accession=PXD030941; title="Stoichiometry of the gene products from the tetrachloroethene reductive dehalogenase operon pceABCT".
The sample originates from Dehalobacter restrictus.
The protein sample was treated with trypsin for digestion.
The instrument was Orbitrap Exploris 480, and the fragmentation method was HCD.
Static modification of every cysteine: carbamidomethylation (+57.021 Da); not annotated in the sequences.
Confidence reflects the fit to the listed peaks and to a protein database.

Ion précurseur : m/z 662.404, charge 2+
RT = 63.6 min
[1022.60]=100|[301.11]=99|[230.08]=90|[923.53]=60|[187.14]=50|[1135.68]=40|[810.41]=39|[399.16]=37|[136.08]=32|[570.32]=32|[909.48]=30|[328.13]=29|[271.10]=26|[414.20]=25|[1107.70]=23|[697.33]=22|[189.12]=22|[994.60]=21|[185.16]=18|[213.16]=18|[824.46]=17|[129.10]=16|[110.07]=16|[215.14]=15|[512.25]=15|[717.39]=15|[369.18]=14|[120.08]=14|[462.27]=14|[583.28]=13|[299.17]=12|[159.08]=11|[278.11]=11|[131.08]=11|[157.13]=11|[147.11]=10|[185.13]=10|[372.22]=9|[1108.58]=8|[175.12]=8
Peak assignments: 189.12 (y(2)), 824.46 (b(8)), 923.53 (b(9)), 462.27 (b(9)^2+), 1022.60 (b(10)), 1135.68 (b(11)), 994.60 (a(10))
Possible peptides:
1) LSGLRPEAVVIVA, probability 0.75
2) anything else, probability 0.25
Observed mass: 1322.793 Da